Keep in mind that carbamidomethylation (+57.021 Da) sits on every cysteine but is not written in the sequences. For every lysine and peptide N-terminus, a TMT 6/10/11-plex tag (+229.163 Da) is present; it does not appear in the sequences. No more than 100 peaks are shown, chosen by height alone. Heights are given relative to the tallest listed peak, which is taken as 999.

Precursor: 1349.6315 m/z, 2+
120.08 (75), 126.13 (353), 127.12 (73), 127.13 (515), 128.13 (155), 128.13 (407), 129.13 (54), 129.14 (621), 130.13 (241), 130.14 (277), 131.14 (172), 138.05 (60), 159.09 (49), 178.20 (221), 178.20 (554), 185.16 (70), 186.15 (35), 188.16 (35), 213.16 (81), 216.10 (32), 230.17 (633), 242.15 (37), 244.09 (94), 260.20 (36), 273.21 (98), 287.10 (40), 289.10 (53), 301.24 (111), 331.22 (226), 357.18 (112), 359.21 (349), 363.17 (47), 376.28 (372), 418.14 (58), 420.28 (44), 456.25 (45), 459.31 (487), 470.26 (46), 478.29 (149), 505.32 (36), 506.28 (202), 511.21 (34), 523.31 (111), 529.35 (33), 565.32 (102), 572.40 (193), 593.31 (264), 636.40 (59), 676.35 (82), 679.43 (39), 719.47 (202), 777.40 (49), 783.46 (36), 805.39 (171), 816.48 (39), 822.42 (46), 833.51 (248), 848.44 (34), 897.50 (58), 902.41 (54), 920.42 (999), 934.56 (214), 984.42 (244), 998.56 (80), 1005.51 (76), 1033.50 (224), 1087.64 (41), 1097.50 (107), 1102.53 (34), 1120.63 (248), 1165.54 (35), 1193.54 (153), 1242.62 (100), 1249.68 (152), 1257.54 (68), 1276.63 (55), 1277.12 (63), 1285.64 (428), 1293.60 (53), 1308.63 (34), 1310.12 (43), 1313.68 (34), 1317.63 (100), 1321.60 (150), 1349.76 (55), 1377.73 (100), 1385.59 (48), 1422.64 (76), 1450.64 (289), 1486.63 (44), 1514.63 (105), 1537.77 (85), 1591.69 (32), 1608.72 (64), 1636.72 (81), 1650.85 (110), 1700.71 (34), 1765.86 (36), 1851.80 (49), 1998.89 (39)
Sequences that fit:
1. EFSM[+15.9949]EDICQEWTNFIM[+15.9949]K (secure)
PTMs: oxidation on M4 and oxidation on M16; Monoisotopic mass: 2697.2530 Da; Intensity explained: 76%; Backbone bonds with an ion: 14 of 16; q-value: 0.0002; Source protein: Alpha-tocopherol transfer protein (Ttpa, Q8BWP5); Location: 249-265; Neutral mass: 2697.248 Da; Stretches of unproven order: M4-D6
Peaks accounted for:
immonium F	120.08
tag reporter	126.13
tag reporter	127.12
tag reporter	127.13
tag reporter	128.13
tag reporter	128.13
tag reporter	129.13
tag reporter	129.14
tag reporter	130.13
tag reporter	130.14
tag reporter	131.14
immonium W	159.09
intact tag	230.17
a1	331.22
b1	359.21
int TNF	363.17
y1	376.28
int CQE	418.14
y2-64	459.31
a2	478.29
b2	506.28
y2	523.31
a3	565.32
y3-64	572.40
b3	593.31
y3	636.40
b4-64	676.35
y4-64	719.47
y4	783.46
b5-64	805.39
y5-64	833.51
y5	897.50
b6-64	920.42
y6-64	934.56
b6	984.42
y6	998.56
b7-64	1033.50
b7	1097.50
y7-64	1120.63
b8-64	1193.54
y8-64	1249.68
b8	1257.54
y8	1313.68
prec-64^2	1317.63
b9-64	1321.60
y9-64	1377.73
b9	1385.59
b10-64	1450.64
a10	1486.63
b10	1514.63
y10-64	1537.77
b11-64	1636.72
y11-64	1650.85
b11	1700.71
b13-64	1851.80
b14-64	1998.89

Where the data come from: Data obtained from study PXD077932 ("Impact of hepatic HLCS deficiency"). Taxonomy: Mus musculus. Sample conditions: run type: fraction series; material: liver; genotype: Hlcs floxed; time: 24 h fasted; tmt mix: eGFP-injected control and iCre-injected Hlcs liver knockout; fraction: 4. Proteins were digested with trypsin. Mass spectrometer Orbitrap Fusion Lumos, fragmentation HCD.